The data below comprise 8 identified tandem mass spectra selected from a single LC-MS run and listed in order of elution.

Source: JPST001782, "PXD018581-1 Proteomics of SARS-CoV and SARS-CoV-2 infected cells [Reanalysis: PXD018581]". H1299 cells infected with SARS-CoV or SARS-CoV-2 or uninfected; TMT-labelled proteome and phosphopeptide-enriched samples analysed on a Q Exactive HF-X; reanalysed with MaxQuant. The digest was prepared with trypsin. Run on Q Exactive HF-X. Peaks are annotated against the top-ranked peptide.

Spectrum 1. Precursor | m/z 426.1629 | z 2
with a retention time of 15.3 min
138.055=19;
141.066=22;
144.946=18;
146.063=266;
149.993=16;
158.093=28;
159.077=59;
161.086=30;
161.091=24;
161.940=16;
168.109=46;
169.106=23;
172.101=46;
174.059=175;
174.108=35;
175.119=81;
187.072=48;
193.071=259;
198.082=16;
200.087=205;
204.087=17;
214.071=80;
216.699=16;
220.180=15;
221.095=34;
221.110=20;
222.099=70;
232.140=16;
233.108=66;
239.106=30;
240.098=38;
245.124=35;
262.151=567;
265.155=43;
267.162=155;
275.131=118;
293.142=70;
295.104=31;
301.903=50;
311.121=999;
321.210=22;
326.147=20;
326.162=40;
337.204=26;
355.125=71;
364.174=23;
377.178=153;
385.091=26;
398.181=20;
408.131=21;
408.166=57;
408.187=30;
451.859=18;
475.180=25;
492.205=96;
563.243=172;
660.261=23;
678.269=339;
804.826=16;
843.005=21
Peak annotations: 175.12 [y1]; 262.15 [y2]; 377.18 [y3]; 492.21 [y4]; 563.24 [y5]; 678.27 [y6]; 174.06 [b1]; 158.09 [y1-NH3]; 245.12 [y2-NH3]; 475.18 [y4-NH3]; 660.26 [y6-H2O]; 146.06 [a1]
Leading candidate: [Acetyl]-MDADDSR (0.99)
Bonds covered: 6 of 6

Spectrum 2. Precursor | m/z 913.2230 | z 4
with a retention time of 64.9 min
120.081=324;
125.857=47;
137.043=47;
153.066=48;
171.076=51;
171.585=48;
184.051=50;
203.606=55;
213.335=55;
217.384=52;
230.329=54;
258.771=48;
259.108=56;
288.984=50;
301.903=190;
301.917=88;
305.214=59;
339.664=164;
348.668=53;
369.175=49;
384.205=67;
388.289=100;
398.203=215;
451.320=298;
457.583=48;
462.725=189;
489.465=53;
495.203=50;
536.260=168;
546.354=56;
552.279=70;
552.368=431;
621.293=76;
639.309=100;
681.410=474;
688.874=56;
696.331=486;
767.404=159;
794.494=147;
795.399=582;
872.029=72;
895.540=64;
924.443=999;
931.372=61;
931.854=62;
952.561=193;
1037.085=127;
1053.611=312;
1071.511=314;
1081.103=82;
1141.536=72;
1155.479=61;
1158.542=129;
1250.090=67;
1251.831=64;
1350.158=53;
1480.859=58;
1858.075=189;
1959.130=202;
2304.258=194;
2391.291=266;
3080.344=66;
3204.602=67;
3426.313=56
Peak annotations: 451.32 [y1]; 552.37 [y2]; 681.41 [y3]; 794.49 [y4]; 895.54 [y5]; 952.56 [y6]; 1053.61 [y7]; 872.03 [y11++]; 1858.08 [y12]; 1959.13 [y13]; 1037.09 [y14++]; 2304.26 [y17]; 2391.29 [y18]; 552.28 [b2]; 639.31 [b3]; 696.33 [b4]; 795.40 [b5]; 924.44 [b6]; 1071.51 [b7]; 1158.54 [b8]; 621.29 [b3-H2O]; 767.40 [a5]; 120.08 [Imm-F]; 305.21 [cleaved tag]
Leading candidate: [TMTpro]-SC[Carbamidomethyl]SGVEFSTSGSSNTDTGK[TMTpro]VTGTLETK[TMTpro] (0.99)
Bonds covered: 20 of 26

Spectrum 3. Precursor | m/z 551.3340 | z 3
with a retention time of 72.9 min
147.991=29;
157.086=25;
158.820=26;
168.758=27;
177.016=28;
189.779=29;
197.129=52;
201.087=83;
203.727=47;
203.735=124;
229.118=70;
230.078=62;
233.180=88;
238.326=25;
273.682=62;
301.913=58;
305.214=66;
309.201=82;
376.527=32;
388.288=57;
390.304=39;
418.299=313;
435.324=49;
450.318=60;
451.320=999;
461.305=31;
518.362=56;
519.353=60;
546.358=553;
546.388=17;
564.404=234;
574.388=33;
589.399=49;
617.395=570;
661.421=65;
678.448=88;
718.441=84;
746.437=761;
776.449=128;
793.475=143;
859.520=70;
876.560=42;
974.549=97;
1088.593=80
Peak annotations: 451.32 [y1]; 564.40 [y2]; 678.45 [y3]; 793.48 [y4]; 418.30 [b1]; 546.36 [b2]; 617.40 [b3]; 746.44 [b4]; 859.52 [b5]; 974.55 [b6]; 1088.59 [b7]; 661.42 [y3-NH3]; 776.45 [y4-NH3]; 390.30 [a1]; 518.36 [a2]; 589.40 [a3]; 718.44 [a4]; 201.09 [int AE]; 229.12 [int ID]; 230.08 [int DN]; 305.21 [cleaved tag]
Leading candidate: [TMTpro]-LQAEIDNIK[TMTpro] (0.99)
Bonds covered: 8 of 8

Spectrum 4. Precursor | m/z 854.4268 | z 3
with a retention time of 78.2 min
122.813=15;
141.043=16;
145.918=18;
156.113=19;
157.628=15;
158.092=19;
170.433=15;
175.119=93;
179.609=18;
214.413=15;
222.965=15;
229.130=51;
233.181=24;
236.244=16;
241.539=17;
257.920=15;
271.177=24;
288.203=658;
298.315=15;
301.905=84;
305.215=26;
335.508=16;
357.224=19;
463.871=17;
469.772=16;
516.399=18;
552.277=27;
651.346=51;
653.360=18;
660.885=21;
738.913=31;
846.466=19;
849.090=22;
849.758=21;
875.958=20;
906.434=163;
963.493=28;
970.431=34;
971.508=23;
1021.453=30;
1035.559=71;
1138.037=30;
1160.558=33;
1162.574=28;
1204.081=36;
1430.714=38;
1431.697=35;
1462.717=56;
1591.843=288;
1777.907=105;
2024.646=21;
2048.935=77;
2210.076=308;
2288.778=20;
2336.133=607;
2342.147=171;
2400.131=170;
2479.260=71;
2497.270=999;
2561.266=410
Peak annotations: 175.12 [y1]; 288.20 [y2]; 970.43 [y8]; 552.28 [b2]; 651.35 [b3]; 1035.56 [b6]; 738.91 [b10++]; 1591.84 [b11]; 1777.91 [b13]; 158.09 [y1-NH3]; 271.18 [y2-NH3]; 906.43 [y8-CH4SO]; 1021.45 [y9-CH4SO]; 1462.72 [y13-CH4SO]; 2210.08 [b17-CH4SO]; 2561.27 [parent]; 305.22 [cleaved tag]
Leading candidate: [TMTpro]-C[Carbamidomethyl]SVIRDSLLQDGEFSM[Oxidation]DLR (0.90)
Bonds covered: 8 of 18

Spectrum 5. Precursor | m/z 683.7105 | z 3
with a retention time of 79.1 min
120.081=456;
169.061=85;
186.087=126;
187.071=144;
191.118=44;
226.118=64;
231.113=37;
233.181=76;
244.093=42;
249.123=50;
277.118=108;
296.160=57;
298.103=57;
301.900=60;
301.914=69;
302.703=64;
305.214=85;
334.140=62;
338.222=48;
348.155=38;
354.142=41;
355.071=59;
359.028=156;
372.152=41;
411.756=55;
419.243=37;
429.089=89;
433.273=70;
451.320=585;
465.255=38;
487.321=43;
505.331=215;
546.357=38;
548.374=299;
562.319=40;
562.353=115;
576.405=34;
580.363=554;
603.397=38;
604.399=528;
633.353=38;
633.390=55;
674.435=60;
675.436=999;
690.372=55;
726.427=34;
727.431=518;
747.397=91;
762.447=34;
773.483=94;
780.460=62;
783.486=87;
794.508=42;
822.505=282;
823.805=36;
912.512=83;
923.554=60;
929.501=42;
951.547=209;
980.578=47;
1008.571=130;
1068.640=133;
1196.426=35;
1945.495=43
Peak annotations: 451.32 [y1]; 580.36 [y2]; 727.43 [y3]; 912.51 [y5]; 505.33 [b2]; 604.40 [b3]; 675.44 [b4]; 822.51 [b5]; 951.55 [b6]; 1008.57 [b7]; 562.35 [y2-H2O]; 419.24 [y4-H2O++]; 487.32 [b2-H2O]; 576.41 [a3]; 794.51 [a5]; 923.55 [a6]; 980.58 [a7]; 169.06 [int EG-H2O]; 186.09 [int GQ]; 187.07 [int EG]; 244.09 [int GEG]; 249.12 [int FE-CO]; 277.12 [int FE]; 334.14 [int FEG]; 348.16 [int AFE]; 372.15 [int GEGQ]; 120.08 [Imm-F]; 305.21 [cleaved tag]
Leading candidate: [TMTpro]-SLVAFEGEGQFEK[TMTpro] (0.99)
Bonds covered: 10 of 12

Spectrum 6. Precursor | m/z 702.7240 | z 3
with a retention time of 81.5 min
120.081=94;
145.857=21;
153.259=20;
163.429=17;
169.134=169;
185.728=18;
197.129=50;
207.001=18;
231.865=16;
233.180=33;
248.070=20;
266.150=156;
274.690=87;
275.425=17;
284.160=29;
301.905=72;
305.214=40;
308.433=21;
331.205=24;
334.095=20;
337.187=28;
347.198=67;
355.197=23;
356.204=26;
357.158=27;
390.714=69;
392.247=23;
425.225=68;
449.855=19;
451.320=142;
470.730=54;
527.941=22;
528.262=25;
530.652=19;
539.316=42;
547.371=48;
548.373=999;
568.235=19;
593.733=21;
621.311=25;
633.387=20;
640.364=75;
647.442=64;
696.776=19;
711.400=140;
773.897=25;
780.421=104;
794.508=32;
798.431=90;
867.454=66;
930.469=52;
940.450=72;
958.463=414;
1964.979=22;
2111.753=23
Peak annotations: 451.32 [y1]; 548.37 [y2]; 274.69 [y2++]; 647.44 [y3]; 794.51 [y4]; 392.25 [b1]; 539.32 [b2]; 640.36 [b3]; 711.40 [b4]; 798.43 [b5]; 958.46 [b6]; 780.42 [b5-H2O]; 940.45 [b6-H2O]; 930.47 [a6]; 169.13 [int PV-CO]; 197.13 [int PV]; 248.07 [int SC[Carbamidomethyl]]; 266.15 [int PVS-H2O]; 284.16 [int PVS]; 355.20 [int PVSA]; 357.16 [int C[Carbamidomethyl]PV]; 120.08 [Imm-F]; 305.21 [cleaved tag]
Leading candidate: [TMTpro]-SFTASC[Carbamidomethyl]PVSAFVPK[TMTpro] (0.99)
Bonds covered: 10 of 13

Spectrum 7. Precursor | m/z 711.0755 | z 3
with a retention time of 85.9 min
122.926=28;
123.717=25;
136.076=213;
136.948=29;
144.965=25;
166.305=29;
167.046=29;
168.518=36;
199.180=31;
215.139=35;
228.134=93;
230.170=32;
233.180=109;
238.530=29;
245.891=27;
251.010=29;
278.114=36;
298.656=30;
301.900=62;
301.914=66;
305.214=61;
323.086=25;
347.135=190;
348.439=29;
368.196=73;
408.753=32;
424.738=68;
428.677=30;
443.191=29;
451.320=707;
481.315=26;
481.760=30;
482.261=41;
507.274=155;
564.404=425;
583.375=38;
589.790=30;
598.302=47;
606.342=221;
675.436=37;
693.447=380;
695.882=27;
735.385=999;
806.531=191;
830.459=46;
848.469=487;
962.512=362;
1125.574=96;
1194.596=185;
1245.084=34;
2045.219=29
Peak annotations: 451.32 [y1]; 564.40 [y2]; 693.45 [y3]; 806.53 [y4]; 507.27 [b2]; 606.34 [b3]; 735.39 [b4]; 848.47 [b5]; 962.51 [b6]; 1125.57 [b7]; 675.44 [y3-H2O]; 830.46 [b5-H2O]; 1194.60 [b8-H2O]; 228.13 [int IN]; 278.11 [int NY]; 136.08 [Imm-Y]; 305.21 [cleaved tag]
Leading candidate: [TMTpro]-SDVEINYSLIEIK[TMTpro] (0.99)
Bonds covered: 10 of 12

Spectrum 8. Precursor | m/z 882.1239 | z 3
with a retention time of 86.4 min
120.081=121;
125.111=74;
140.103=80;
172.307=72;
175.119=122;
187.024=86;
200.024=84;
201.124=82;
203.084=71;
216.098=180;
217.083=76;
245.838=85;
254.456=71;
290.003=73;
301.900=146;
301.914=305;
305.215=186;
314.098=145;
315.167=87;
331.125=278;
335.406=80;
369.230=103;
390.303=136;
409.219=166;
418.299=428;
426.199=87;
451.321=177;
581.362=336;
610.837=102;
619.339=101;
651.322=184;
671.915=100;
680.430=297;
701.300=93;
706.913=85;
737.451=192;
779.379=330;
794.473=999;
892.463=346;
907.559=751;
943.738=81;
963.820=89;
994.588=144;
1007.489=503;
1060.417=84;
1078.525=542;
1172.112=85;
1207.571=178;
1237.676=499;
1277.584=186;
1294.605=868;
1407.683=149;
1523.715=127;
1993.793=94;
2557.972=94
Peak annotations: 175.12 [y1]; 409.22 [y3]; 651.32 [y5]; 779.38 [y6]; 892.46 [y7]; 1007.49 [y8]; 1078.53 [y9]; 1207.57 [y10]; 1294.61 [y11]; 1407.68 [y12]; 418.30 [b1]; 581.36 [b2]; 680.43 [b3]; 737.45 [b4]; 794.47 [b5]; 907.56 [b6]; 994.59 [b7]; 1237.68 [b9]; 1277.58 [y11-NH3]; 390.30 [a1]; 201.12 [int LS]; 216.10 [int SQ]; 217.08 [int SE]; 315.17 [int GGLS]; 331.13 [int SQD]; 120.08 [Imm-F]; 305.22 [cleaved tag]
Leading candidate: [TMTpro]-LYVGGLSQDISEADLQNQFSR (0.99)
Bonds covered: 17 of 20